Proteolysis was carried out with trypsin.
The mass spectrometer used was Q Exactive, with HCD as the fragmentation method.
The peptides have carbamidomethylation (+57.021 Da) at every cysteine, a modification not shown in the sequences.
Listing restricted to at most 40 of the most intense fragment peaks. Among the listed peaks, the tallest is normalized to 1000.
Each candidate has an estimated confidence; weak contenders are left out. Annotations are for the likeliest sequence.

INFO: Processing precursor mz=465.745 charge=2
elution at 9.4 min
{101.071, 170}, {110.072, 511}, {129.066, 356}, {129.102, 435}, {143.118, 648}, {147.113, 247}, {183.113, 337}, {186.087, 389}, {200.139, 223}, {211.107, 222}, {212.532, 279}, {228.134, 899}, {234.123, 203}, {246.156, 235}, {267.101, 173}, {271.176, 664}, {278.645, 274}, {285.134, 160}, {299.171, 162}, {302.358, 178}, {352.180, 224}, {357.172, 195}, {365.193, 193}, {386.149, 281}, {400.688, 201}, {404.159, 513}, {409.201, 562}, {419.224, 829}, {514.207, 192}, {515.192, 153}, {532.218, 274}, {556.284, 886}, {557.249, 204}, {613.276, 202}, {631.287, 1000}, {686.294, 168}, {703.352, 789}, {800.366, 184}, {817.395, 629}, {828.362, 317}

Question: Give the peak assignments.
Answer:
147.113 → y1 +K
419.224 → y4 +GNT
556.284 → y5 +H
278.645 → y5++
703.352 → y6 +F
352.180 → y6++
817.395 → y7 +N
409.201 → y7++
228.134 → b2 +IN
129.102 → y1-H2O
800.366 → y7-NH3
400.688 → y7-NH3++
211.107 → b2-NH3
200.139 → a2
285.134 → internal FH
110.072 → H immonium

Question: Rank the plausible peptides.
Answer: INFHGNTK - almost certain, 99%

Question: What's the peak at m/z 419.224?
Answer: The peak at m/z 419.224 is y4: the last 4 residues (GNTK), charge 1+.

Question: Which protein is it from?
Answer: Outer membrane protein assembly factor BamA (yaeT, A0A378K4Y5), residues 374 to 381; it is shared, with other genes numbering 2.